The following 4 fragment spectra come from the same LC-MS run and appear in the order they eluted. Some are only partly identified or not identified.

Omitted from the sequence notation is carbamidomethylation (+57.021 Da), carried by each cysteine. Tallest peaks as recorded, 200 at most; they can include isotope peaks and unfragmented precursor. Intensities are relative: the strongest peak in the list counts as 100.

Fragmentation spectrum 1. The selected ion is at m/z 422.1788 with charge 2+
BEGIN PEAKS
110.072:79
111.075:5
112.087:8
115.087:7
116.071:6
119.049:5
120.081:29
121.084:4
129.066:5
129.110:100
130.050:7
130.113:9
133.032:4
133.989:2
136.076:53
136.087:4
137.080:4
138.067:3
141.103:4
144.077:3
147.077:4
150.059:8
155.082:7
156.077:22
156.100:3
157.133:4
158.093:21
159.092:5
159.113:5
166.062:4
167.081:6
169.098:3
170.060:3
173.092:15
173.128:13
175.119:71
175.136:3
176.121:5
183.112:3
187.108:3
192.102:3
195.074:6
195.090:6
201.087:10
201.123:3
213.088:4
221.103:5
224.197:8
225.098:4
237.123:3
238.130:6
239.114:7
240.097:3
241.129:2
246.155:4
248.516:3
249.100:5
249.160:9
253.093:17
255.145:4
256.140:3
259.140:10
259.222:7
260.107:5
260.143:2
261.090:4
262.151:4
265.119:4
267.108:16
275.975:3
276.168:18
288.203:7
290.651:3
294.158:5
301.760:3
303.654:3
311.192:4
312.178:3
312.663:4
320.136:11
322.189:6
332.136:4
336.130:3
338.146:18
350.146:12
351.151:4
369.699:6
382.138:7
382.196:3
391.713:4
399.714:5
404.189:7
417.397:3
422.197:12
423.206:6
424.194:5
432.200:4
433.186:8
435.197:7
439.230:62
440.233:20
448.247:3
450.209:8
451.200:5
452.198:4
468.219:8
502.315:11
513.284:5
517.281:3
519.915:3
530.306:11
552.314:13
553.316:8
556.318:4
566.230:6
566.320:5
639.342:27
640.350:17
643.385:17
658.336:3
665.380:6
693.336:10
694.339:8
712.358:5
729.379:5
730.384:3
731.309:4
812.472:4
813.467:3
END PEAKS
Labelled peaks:
  150.06 y1
  267.11 b2
  338.15 b3
  435.20 b4
  566.23 b5
  260.11 y2-H2O
  261.09 y2-NH3
  249.10 b2-H2O
  320.14 b3-H2O
  239.11 a2
  110.07 Imm-H
  111.08 Imm-H M+1
Candidates:
#1 HEAPMQM (0.45)

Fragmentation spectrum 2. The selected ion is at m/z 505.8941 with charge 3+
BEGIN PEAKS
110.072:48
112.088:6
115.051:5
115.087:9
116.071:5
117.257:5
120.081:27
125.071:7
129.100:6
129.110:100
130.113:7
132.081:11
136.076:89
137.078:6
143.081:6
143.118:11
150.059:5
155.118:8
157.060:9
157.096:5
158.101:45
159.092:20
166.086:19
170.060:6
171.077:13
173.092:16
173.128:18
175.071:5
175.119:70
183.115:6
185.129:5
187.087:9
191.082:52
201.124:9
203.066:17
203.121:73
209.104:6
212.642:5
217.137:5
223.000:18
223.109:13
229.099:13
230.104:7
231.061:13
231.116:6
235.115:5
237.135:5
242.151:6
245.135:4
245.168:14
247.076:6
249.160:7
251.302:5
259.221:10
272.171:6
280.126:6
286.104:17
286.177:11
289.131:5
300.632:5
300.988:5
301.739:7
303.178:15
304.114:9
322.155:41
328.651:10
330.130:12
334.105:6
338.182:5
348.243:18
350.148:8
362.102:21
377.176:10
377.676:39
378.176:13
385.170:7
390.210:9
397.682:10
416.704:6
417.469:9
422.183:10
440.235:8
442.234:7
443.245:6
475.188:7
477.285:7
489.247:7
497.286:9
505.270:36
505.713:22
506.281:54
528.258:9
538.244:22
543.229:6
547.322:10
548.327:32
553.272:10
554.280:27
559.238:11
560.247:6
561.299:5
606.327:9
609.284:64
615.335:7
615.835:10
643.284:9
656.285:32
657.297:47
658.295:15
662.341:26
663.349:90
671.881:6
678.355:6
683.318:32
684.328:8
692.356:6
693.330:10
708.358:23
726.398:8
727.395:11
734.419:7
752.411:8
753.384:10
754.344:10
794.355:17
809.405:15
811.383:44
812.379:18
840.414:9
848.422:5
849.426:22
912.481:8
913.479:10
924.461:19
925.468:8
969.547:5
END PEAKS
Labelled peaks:
  175.12 y1
  303.18 y2
  440.24 y3
  554.28 y4
  683.32 y5
  811.38 y6
  924.46 y7
  528.26 y8^2+
  643.28 y10^2+
  231.12 b2
  794.36 y6-NH3
  397.68 y6-NH3^2+
  203.12 a2
  330.13 int(VDD)
  362.10 int(DDM)
  475.19 int(DDML)
  110.07 Imm-H
  112.09 Imm-R-NH3
  812.38 y6 M+1
  925.47 y7 M+1
Candidates:
#1 MVDDMLQENHQR (0.99)
PTMs: none
Order not shown by the fragments: M1-V2

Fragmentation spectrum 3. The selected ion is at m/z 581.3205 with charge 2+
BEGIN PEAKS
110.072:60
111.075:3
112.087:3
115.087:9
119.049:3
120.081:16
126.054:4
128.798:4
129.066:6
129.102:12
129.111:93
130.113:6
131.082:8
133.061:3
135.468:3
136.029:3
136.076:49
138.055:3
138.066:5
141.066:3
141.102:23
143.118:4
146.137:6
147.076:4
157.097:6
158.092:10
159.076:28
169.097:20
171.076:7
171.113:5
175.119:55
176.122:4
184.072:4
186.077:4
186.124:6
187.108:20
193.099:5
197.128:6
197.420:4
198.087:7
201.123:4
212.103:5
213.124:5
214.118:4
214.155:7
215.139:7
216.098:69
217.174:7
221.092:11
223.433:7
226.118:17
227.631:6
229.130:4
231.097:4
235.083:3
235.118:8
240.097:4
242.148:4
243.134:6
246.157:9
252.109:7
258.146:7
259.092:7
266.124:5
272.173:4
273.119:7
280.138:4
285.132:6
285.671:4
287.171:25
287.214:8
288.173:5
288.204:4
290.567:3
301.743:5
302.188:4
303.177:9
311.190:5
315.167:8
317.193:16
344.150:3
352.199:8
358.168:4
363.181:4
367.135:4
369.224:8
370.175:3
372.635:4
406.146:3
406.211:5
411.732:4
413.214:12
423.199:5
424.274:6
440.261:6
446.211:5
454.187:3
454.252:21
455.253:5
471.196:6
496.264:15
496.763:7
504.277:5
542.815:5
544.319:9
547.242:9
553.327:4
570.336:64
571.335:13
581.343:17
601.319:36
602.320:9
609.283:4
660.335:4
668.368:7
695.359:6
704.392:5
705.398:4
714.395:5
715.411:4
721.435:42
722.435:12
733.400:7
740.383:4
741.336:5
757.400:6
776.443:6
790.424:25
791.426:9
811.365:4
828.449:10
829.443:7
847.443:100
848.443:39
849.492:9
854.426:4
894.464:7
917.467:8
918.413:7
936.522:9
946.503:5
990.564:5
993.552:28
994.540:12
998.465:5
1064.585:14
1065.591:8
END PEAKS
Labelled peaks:
  175.12 y1
  272.17 y2
  369.22 y3
  440.26 y4
  721.44 y7
  849.49 y9
  936.52 y10
  993.55 y11
  1064.59 y12
  169.10 b2
  226.12 b3
  370.18 b5
  158.09 y1-NH3
  352.20 y3-NH3
  423.20 b6-H2O
  141.10 a2
  112.09 Imm-R-NH3
  176.12 y1 M+1
  722.44 y7 M+1
  1065.59 y12 M+1
Candidates:
#1 PAGSGAPALAPPR (0.90)
PTMs: none
Order not shown by the fragments: P7-L9

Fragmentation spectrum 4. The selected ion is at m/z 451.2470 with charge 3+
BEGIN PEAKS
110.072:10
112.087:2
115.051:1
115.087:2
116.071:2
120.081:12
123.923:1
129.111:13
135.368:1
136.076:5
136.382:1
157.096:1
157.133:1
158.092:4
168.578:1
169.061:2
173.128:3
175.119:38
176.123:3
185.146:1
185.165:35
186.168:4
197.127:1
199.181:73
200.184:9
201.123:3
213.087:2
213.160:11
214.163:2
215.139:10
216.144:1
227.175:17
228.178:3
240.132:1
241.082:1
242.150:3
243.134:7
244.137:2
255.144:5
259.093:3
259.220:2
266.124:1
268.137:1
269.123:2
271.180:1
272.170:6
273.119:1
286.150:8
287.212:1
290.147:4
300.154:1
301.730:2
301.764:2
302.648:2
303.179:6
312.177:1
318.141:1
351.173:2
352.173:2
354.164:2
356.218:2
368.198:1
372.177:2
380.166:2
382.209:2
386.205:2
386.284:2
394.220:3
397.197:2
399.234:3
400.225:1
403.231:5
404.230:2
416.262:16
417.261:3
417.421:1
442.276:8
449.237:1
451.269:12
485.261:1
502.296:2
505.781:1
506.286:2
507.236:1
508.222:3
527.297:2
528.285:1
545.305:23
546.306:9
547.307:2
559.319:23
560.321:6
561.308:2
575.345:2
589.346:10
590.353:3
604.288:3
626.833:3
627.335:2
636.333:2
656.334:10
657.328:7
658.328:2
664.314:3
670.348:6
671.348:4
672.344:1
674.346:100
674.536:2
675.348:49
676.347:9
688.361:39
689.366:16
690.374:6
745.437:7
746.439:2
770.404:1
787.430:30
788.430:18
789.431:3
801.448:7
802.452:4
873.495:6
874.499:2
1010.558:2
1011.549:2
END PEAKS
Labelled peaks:
  175.12 y1
  272.17 y2
  442.28 y4
  589.35 y5
  745.44 y7
  873.50 y8
  1010.56 y9
  505.78 y9^2+
  626.83 y12^2+
  157.10 b2
  664.31 b7
  158.09 y1-NH3
  255.14 y2-NH3
  110.07 Imm-H
  112.09 Imm-R-NH3
  120.08 Imm-F
  176.12 y1 M+1
  506.29 y9^2+ M+1
  590.35 y5 M+1
  627.34 y12^2+ M+1
  746.44 y7 M+1
  874.50 y8 M+1
Candidates:
#1 VGGQHQGVFGLPR (0.99)
PTMs: none
Order not shown by the fragments: G3-Q4, G10-L11

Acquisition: Source species: Homo sapiens. Experimental condition: material: brain tissue, entorhinal cortex; clinical group: Alzheimer's disease (Braak stage III-IV); extract: NAS-d3 chemical acetylation, unenriched peptides (global proteome and acetylome). enzyme=trypsin. Recorded with HCD fragmentation (instrument: Q Exactive HF).